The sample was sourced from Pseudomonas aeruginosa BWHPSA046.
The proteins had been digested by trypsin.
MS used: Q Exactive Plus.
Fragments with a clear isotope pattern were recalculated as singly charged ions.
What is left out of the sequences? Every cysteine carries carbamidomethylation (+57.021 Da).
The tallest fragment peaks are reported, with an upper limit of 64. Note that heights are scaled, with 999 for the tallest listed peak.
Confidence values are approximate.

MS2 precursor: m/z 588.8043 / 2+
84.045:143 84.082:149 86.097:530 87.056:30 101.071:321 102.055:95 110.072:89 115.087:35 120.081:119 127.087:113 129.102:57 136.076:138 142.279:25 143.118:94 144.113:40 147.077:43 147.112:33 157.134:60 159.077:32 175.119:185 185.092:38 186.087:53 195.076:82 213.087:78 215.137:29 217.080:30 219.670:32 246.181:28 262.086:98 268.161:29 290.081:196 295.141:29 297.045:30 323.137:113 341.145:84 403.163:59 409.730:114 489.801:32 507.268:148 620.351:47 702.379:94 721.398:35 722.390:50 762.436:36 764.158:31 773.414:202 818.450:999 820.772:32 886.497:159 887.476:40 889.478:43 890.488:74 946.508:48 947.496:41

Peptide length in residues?
The peptide has 10 residues.

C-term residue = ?
Arginine (R)

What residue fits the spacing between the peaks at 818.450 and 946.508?
The distance between the peaks is 128.058, which fits the residue mass of glutamine (Q), 128.059.

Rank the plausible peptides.
- ETQPTLGFQR (0.99)

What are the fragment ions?
- E-H2O immonium, 84.045
- L/I immonium, 86.097
- Q immonium, 101.071
- a1, 102.055
- F immonium, 120.081
- y1, 175.119
- b2-H2O, 213.087
- int(TL), 215.137
- b3-H2O, 341.145
- y7^2, 409.730
- y4, 507.268
- y5, 620.351
- y6, 721.398
- y7, 818.450
- y8, 946.508